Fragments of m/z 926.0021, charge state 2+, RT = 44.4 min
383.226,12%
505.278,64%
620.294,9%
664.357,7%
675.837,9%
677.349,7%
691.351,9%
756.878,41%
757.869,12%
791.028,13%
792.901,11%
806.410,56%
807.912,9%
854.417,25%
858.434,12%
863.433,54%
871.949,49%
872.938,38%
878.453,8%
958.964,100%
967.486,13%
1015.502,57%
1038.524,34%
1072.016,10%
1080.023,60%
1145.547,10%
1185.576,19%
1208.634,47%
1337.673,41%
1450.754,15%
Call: SLTVLEGLALYADPNFK [very high]
Chemical formula: C86H135N19O26
Calculated mass: 1849.9826 Da
Precursor mass error: +3.8 ppm
Intensity explained: 31%
Bonds covered: 9 of 16
Order not fixed by the main ion series: S1-V4, G7-L8, P14-K17
Peak identities:
505.278,y4
1208.634,y11
1337.673,y12
1038.524,y9
854.417,y7
1450.754,y13
967.486,y8
383.226,b4-H2O
691.351,y6
620.294,y5

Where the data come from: The origin of the sample is Arabidopsis thaliana. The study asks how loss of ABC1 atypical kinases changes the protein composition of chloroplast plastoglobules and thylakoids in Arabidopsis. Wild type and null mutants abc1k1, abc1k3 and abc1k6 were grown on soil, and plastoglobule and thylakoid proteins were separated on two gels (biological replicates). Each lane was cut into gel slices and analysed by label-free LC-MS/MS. Thylakoids pelleted from leaf homogenate; plastoglobules released by sonication and floated on sucrose, lyophilized; SDS-PAGE, lanes cut into 7 or 9 slices, in-gel trypsin digestion; label-free nano-LC-MS/MS on Q Exactive. Experimental condition: strain: Col-0; time: 2.5 weeks growth; medium: soil, 16 hour photoperiod. Digest: trypsin. Instrument of acquisition: Q Exactive.